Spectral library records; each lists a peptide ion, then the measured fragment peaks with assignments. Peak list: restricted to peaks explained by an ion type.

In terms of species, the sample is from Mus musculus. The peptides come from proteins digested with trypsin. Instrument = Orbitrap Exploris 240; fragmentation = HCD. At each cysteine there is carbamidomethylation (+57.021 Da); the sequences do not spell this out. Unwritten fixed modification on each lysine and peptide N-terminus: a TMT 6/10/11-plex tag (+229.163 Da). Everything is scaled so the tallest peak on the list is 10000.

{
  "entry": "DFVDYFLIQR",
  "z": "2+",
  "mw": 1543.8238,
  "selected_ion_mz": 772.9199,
  "mz_values": [112.087, 120.081, 136.076, 175.119, 230.170, 242.150, 286.151, 303.177, 345.197, 399.234, 416.261, 426.165, 464.269, 492.266, 563.337, 591.333, 676.413, 706.360, 839.477, 869.423, 954.506, 988.495, 1016.492, 1053.569, 1101.579, 1129.576, 1200.640],
  "intensity_values": [730, 9050, 5202, 5992, 7944, 739, 1374, 827, 4704, 634, 630, 692, 1135, 2274, 664, 991, 757, 10000, 8146, 6087, 1557, 1549, 5345, 982, 659, 3725, 3858],
  "annotation": ["imm R-NH3", "imm F", "imm Y", "y_1", "cleaved tag", "internal IQ", "y_2-NH3", "y_2", "b_1", "y_3-NH3", "y_3", "internal DYF", "a_2", "b_2", "a_3", "b_3", "y_5", "b_4", "y_6", "b_5", "y_7", "a_6", "b_6", "y_8", "a_7", "b_7", "y_9"]
}
Probability: 99%

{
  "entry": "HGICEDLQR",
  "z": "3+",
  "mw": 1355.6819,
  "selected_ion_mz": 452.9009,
  "mz_values": [110.071, 112.087, 133.043, 158.092, 175.119, 184.118, 212.629, 230.170, 286.151, 303.176, 339.234, 367.229, 405.107, 416.261, 424.250, 509.339, 531.288, 537.334, 642.322, 660.330, 820.361],
  "intensity_values": [4522, 1410, 4471, 1990, 8286, 4347, 2035, 7738, 1317, 988, 965, 2357, 1439, 4154, 10000, 2199, 3801, 4248, 1017, 3730, 5195],
  "annotation": ["imm H", "imm R-NH3", "imm C(cam)", "y_1-NH3", "y_1", "b_1²⁺", "b_2²⁺", "cleaved tag", "y_2-NH3", "y_2", "a_1", "b_1", "internal CED", "y_3", "b_2", "a_3", "y_4", "b_3", "y_5-H2O", "y_5", "y_6"]
}
Probability: 99%

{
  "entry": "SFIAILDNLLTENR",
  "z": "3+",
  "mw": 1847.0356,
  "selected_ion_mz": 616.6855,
  "mz_values": [120.080, 157.108, 158.092, 175.119, 185.128, 199.180, 200.139, 215.139, 227.175, 228.134, 229.118, 230.077, 230.170, 231.097, 272.135, 289.162, 317.202, 342.202, 343.161, 401.177, 418.204, 436.276, 456.243, 464.270, 502.224, 519.251, 549.359, 577.354, 614.325, 620.397, 632.335, 648.391, 733.479, 745.419, 761.475, 842.434, 859.463, 874.559, 956.477, 957.462, 974.489, 989.586, 1070.546, 1087.574, 1103.630],
  "intensity_values": [140, 124, 254, 925, 189, 351, 267, 149, 205, 113, 426, 468, 317, 156, 751, 1512, 583, 218, 632, 141, 590, 345, 239, 2018, 278, 2949, 770, 4194, 205, 515, 3447, 10000, 510, 730, 4111, 332, 979, 451, 153, 630, 1514, 860, 366, 445, 562],
  "annotation": ["imm F", "y_1-H2O", "y_1-NH3", "y_1", "internal IA", "internal IL-CO", "internal NL-CO", "internal LT", "internal IL", "internal NL", "internal LD", "internal DN", "cleaved tag", "internal TE", "y_2-NH3", "y_2", "b_1", "internal ILD", "internal LDN", "y_3-NH3", "y_3", "a_2", "internal ILDN", "b_2", "y_4-NH3", "y_4", "a_3", "b_3", "y_5-H2O", "a_4", "y_5", "b_4", "a_5", "y_6", "b_5", "y_7-NH3", "y_7", "b_6", "y_8-H2O", "y_8-NH3", "y_8", "b_7", "y_9-NH3", "y_9", "b_8"]
}
Probability: 99%

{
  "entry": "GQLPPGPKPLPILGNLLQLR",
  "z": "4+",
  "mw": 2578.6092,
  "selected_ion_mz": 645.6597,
  "mz_values": [158.092, 172.071, 175.119, 183.149, 211.144, 230.170, 252.134, 271.177, 285.155, 308.197, 387.254, 415.250, 416.261, 455.319, 500.339, 512.340, 528.334, 609.391, 616.886, 617.389, 642.429, 665.458, 706.444, 722.457, 756.472, 779.461, 796.467, 813.490, 819.529, 827.525, 926.577, 969.596, 978.122, 1039.661, 1136.715, 1346.850],
  "intensity_values": [399, 426, 1283, 3826, 1965, 2100, 408, 421, 740, 465, 472, 4636, 1206, 457, 2101, 497, 10000, 1892, 462, 6768, 953, 423, 935, 4775, 1247, 1016, 744, 5708, 1087, 1571, 2593, 511, 557, 658, 1729, 670],
  "annotation": ["y_1-NH3", "internal GN", "y_1", "internal LP-CO", "internal LP", "cleaved tag", "internal PPG", "y_2-NH3", "internal LGN", "internal LPP", "a_2", "b_2", "y_3", "internal PK", "a_3", "internal GPK", "b_3", "internal PGPK", "y_11-NH3²⁺", "b_8²⁺", "y_5", "internal PKPL", "internal PPGPK", "b_10²⁺", "y_6", "b_6", "y_7-NH3", "y_7", "internal PGPKPL", "b_12²⁺", "y_8", "b_15²⁺", "y_16²⁺", "y_9", "y_10", "y_12"]
}
Probability: 99%